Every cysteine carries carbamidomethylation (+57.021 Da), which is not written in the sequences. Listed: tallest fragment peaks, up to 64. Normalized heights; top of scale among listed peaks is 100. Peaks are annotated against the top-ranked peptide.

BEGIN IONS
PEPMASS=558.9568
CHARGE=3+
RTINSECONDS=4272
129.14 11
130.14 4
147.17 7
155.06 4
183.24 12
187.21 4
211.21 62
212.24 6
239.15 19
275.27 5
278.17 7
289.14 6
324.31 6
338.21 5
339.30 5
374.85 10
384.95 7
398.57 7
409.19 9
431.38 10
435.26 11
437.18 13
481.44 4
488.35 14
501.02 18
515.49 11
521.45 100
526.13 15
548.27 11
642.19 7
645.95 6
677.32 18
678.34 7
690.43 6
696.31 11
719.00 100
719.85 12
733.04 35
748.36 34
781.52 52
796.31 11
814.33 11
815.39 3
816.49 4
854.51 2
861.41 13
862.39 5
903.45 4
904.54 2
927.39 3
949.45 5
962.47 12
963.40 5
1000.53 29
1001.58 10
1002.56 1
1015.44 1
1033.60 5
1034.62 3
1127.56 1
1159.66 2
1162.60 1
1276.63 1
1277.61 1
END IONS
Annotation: y1 147.17, y2 275.27, y3 435.26, y4 548.27, y5 677.32, y6 748.36, y6^2 374.85, y7 861.41, y7^2 431.38, y8 962.47, y9 1033.60, y10 1162.60, y11 1276.63, y13^2 733.04, y14^2 781.52, y14^3 521.45, b2 211.21, b6 642.19, b8 814.33, b9 927.39, b11 1127.56, b8-18 796.31, b8-18^2 398.57, a2 183.24, y1-18 or y2-18^2 129.14, y5 iso1 678.34, b8 iso1 815.39, y7 iso1 862.39, y8 iso1 963.40, y9 iso1 1034.62, y11 iso1 1277.61
Proposed peptide: LPGMNEATLAEICKK
Est. probability: 99%
Also possible: none close
Modifications: only the fixed ones
Elemental formula: C71H123N19O23S2
Mass error: +0.3 ppm
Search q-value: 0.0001
Protein: Apolipoprotein Bb, tandem duplicate 1 isoform X1 (apobb.1, A0A8M2B7H0)
Precursor neutral mass: 1673.849 Da

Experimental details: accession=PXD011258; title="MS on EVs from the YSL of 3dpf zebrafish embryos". The sample was sourced from Danio rerio. Sample details: material: extracellular vesicles. Proteins were cut into peptides with trypsin. Instrument: LTQ Orbitrap (fragmentation by HCD). Fragment tolerance: 0.5 m/z.